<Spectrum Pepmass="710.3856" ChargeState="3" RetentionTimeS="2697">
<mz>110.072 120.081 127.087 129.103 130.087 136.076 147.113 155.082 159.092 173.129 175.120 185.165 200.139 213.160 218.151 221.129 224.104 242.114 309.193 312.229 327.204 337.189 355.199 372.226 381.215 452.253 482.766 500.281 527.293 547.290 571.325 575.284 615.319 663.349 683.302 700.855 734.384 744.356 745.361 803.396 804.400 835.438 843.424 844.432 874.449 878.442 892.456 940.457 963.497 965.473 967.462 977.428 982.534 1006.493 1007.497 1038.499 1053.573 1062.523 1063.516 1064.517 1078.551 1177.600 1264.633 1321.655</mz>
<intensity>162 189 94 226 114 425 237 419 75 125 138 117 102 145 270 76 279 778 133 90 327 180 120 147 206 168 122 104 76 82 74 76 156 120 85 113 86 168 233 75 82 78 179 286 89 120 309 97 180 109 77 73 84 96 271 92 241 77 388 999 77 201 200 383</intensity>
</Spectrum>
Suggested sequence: RLDVSPLGSGALAGTAYPIDR
Confidence in the match: 99%
Other possibilities: none in contention
Mods: none; Molecular formula: C93H153N27O30; Calculated monoisotopic mass: 2128.1277 Da; Error: +3.4 ppm; Order taken from the database: R1-S5, P6-G10, P18-D20
Labelled peaks: {"175.120": "y1", "500.281": "y4", "663.349": "y5", "734.384": "y6", "835.438": "y7", "892.456": "y8", "963.497": "y9", "571.325": "b5", "982.534": "b10", "1053.573": "b11", "527.293": "b11^2", "874.449": "y8-H2O", "127.087": "b2-NH3^2", "482.766": "b10-H2O^2", "136.076": "imm Y"}

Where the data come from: The peptides come from proteins digested with trypsin. Recorded with HCD fragmentation (instrument: Orbitrap Fusion Lumos).